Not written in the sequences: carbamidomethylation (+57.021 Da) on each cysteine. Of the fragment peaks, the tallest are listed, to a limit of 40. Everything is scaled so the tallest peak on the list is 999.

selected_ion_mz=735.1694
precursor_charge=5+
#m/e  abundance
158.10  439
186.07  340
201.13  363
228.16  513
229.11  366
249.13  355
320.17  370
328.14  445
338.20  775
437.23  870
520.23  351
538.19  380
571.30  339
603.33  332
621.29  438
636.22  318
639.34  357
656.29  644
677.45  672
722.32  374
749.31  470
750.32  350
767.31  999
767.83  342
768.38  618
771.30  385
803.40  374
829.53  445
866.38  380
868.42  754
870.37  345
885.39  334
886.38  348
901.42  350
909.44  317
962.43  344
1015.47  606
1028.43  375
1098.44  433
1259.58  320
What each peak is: 228.16 y2-H2O | 320.17 b6(2+) or b3-H2O | 338.20 b3 | 437.23 b4 | 520.23 b5-H2O | 538.19 b5 | 621.29 b6-H2O | 639.34 b6 | 656.29 y5 | 749.31 b7-H2O | 767.31 b7 | 767.83 y12(2+) | 771.30 y6 | 803.40 y13(2+) | 866.38 b8 | 868.42 y7 | 962.43 b9-H2O | 1015.47 y8 | 1259.58 y10
Possible identities:
* EHAVTTQVNNVVGTLNILYAM[+15.9949]KEDFPDCHLVK [90%]
Backbone bonds with an ion: 13 of 31
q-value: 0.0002
From protein: UDP-sulfoquinovose synthase (Tery_0398, Q119G0)
Position in protein: 110-141
Observed mass: 3670.811 Da

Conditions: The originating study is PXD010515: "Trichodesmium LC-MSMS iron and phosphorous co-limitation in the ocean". Species of origin: Trichodesmium erythraeum IMS101. Recorded for this sample: strain: IMS101. Digestion enzyme: trypsin. Note that the instrument was Orbitrap Fusion. Fragment tolerance: 0.5 m/z.